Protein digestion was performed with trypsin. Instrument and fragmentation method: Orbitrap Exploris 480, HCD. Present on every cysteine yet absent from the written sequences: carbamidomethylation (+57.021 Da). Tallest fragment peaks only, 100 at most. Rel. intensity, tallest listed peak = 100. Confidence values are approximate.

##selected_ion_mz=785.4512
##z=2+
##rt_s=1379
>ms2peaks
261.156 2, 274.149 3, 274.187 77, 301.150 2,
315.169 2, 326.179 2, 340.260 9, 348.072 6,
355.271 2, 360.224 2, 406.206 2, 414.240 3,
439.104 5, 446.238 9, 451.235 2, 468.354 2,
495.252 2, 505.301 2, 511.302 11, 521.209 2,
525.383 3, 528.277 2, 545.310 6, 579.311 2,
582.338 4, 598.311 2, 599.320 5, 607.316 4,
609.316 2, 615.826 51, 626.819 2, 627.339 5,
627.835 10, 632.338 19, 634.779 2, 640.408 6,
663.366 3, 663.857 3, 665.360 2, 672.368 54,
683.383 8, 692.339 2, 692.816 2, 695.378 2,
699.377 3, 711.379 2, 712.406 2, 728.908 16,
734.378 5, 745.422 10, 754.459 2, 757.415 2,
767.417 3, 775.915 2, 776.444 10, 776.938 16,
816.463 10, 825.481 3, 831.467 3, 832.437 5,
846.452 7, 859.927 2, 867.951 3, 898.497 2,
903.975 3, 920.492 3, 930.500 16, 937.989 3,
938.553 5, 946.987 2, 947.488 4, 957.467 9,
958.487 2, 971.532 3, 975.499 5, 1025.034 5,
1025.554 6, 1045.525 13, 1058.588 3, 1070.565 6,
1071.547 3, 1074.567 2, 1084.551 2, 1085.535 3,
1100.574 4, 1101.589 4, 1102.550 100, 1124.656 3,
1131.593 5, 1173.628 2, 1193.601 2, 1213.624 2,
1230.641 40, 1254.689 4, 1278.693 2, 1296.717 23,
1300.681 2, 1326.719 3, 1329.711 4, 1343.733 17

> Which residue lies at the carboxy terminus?
It is arginine (R).

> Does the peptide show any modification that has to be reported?
No, nothing to report.

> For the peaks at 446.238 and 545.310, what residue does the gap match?
Subtraction gives 99.072, which matches the residue mass of valine (V) (99.068).

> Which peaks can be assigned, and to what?
y2 (274.19) | y4 (446.24) | y5 (545.31) | y6 (632.34) | y7 (745.42) | y8 (816.46) | y9 (930.50) | y10 (1045.53) | y11 (1102.55) | y12 (1230.64) | y12^2+ (615.83) | y13 (1343.73) | y13^2+ (672.37) | y14^2+ (728.91) | b3 (340.26) | b4 (468.35) | b5 (525.38) | b6 (640.41) | b7 (754.46) | b8 (825.48) | b9 (938.55) | b11 (1124.66) | b13 (1296.72) | y5-NH3 (528.28) | y11-H2O (1084.55) | y11-NH3 (1085.54) | y12-NH3 (1213.62) | y12-NH3^2+ (607.32) | y13-NH3 (1326.72) | y13-H2O^2+ (663.37) | y13-NH3^2+ (663.86) | b12-H2O^2+ (582.34) | b13-H2O (1278.69) | prec-H2O^2+ (776.44) | prec-NH3^2+ (776.94) | internal KGD (301.15) | internal LLK (355.27)

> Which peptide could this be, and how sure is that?
ILLKGDNALSVGDVR
Posterior probability: 99%
Close rivals: none

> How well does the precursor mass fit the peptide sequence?
The mass error is -0.5 ppm, as the calculated m/z is 785.4516.

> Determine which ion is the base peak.
mz=1102.550; ion=y11; description=the last 11 residues (GDNALSVGDVR), charge 1+